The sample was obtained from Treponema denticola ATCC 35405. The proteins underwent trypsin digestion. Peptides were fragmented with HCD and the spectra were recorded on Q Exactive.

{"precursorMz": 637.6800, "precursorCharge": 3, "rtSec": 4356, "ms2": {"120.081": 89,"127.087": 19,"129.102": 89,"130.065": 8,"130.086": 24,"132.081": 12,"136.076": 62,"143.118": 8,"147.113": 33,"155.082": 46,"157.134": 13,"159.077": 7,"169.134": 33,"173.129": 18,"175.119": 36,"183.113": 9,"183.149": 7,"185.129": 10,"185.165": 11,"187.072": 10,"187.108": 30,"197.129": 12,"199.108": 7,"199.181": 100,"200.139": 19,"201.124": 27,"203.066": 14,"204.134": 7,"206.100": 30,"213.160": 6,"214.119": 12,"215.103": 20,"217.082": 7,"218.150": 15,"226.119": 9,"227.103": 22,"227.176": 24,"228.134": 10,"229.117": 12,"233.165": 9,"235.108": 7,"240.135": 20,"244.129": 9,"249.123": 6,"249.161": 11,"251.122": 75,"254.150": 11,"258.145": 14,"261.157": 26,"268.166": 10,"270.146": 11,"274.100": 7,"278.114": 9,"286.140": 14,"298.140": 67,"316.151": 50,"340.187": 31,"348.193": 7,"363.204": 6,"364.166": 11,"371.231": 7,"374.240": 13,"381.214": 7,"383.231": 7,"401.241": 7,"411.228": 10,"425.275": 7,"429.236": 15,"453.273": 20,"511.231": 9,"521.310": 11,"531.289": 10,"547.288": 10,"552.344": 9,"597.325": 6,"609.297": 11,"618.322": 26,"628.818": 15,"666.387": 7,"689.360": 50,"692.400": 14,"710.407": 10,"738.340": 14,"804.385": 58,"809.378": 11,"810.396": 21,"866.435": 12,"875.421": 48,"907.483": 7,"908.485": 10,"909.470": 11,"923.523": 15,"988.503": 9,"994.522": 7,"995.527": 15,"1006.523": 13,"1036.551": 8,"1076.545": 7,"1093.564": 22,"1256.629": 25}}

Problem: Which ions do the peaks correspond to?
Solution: 147.113 is y1 +K, 218.150 is y2 +A, 381.214 is y3 +Y, 609.297 is y5 +NN, 738.340 is y6 +E, 866.435 is y7 +K, 1036.551 is y9 +GL, 1093.564 is y10 +G, 547.288 is y10++, 1256.629 is y11 +Y, 628.818 is y11++, 227.176 is b2 +LL, 429.236 is b4 +DS, 129.102 is y1-H2O, 130.086 is y1-NH3, 200.139 is y2-H2O, 201.124 is y2-NH3, 363.204 is y3-H2O, 1076.545 is y10-NH3, 411.228 is b4-H2O, 199.181 is a2, 401.241 is a4, 228.134 is internal-GGL, 278.114 is internal-YGG, 298.140 is internal-LDS-H2O, 316.151 is internal-LDS, 371.231 is internal-LKE, 136.076 is immonium Y

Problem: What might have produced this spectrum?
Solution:
1) LLDSLIYGGLKENNYAK [99%]

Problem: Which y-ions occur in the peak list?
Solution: y1, y2, y3, y5, y6, y7, y9, y10 and y11.

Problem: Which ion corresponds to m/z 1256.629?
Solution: The identity of the m/z 1256.629 peak is y11: the last 11 residues (YGGLKENNYAK), charge 1+.

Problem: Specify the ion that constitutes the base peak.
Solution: The identity of the m/z 199.181 peak is a2: the first 2 residues (LL), charge 1+, minus CO.